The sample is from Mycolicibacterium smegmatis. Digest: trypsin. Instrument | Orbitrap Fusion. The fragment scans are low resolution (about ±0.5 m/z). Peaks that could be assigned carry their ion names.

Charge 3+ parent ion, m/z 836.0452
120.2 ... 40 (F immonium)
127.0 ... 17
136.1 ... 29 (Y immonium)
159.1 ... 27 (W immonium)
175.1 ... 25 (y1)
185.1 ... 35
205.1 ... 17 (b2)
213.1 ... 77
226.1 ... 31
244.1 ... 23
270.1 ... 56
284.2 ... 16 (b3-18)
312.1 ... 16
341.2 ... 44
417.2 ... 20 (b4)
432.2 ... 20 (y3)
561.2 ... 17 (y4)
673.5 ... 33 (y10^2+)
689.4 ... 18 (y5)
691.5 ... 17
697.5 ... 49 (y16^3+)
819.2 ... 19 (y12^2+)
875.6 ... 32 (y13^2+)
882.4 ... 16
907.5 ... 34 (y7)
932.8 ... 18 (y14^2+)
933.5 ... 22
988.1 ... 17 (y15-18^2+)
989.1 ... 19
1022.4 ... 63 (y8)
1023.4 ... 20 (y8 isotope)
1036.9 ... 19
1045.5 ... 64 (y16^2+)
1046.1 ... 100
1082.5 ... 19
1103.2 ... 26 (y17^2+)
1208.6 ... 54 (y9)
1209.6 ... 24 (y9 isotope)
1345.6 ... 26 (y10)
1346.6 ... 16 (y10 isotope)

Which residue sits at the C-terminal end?
Arginine (R)

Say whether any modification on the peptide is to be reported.
None to report.

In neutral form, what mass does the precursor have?
2505.114 Da, calculated as (m/z − 1.00728) × 3.

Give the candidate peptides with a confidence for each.
FGPDPQDLYQHWDAFQEWAR (high)